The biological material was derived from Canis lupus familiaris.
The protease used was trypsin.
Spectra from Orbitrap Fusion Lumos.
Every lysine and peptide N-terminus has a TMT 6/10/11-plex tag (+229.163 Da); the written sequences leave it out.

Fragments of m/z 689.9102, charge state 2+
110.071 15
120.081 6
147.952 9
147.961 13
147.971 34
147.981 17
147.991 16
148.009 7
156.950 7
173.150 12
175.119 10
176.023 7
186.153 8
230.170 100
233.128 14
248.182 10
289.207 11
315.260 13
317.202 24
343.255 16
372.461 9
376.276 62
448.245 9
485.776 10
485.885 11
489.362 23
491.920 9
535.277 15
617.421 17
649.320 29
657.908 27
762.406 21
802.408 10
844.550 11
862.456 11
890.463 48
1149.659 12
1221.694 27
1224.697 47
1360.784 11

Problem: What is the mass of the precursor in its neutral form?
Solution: In daltons, 1377.806, from (m/z − 1.00728) × 2.

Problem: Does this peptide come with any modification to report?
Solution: None.

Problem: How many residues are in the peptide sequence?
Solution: The peptide is 8 residues long.

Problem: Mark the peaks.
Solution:
  376.276 y1
  489.362 y2
  617.421 y3
  844.550 y5
  317.202 b1
  448.245 b2
  535.277 b3
  649.320 b4
  762.406 b5
  890.463 b6
  289.207 a1
  230.170 intact tag

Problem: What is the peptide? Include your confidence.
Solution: SMSNLQIK
Chance of being right: 0.99

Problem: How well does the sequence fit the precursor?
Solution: Since the calculated m/z is 689.9101, the error works out to +0.2 ppm.

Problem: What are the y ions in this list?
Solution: y1, y2, y3 and y5.